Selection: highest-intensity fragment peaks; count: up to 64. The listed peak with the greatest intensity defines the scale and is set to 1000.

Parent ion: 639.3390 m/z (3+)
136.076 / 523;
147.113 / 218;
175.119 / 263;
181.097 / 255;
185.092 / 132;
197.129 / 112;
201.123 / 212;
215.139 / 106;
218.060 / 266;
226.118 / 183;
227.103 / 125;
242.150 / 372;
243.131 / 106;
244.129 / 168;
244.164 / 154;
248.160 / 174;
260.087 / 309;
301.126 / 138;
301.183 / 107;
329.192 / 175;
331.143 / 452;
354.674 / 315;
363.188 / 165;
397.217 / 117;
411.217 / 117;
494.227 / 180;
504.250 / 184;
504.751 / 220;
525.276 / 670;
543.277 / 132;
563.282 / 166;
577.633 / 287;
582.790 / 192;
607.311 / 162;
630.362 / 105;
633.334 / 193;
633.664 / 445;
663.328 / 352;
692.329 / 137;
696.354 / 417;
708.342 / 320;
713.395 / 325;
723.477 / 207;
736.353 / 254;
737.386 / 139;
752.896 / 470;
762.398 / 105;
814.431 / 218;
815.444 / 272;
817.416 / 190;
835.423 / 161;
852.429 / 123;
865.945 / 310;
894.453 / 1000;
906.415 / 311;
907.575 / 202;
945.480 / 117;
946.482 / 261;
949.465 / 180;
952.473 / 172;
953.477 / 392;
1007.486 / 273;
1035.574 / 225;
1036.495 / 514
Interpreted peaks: 175.119 = y1; 329.192 = y3; 525.276 = y10 2+; 582.790 = y11 2+; 696.354 = y13 2+; 752.896 = y14 2+; 817.416 = y15 2+; 865.945 = y16 2+; 577.633 = y16 3+; 894.453 = y17 2+; 543.277 = b10 2+; 633.334 = precursor-H2O 3+; 633.664 = precursor-NH3 3+
Best hit: KGPELNLDAFATSSRPGR
Conf.: 0.99
Modifications: none; Monoisotopic mass: 1914.9912 Da; Mass error: +2.1 ppm; Matched intensity: 30%; Cleavages seen: 10 of 17; Protein match: C2 domain-containing protein (NEMVEDRAFT_v1g242832, A7S4P7); Protein positions: 795-812; Species: Nematostella vectensis; Observed mass: 1914.995 Da; Order not shown by the fragments: N6-L7, A9-F10, A11-R15, P16-G17

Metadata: The sample derives from Nematostella vectensis. The peptides come from proteins digested with trypsin. Mass spectrometer Q Exactive, fragmentation HCD.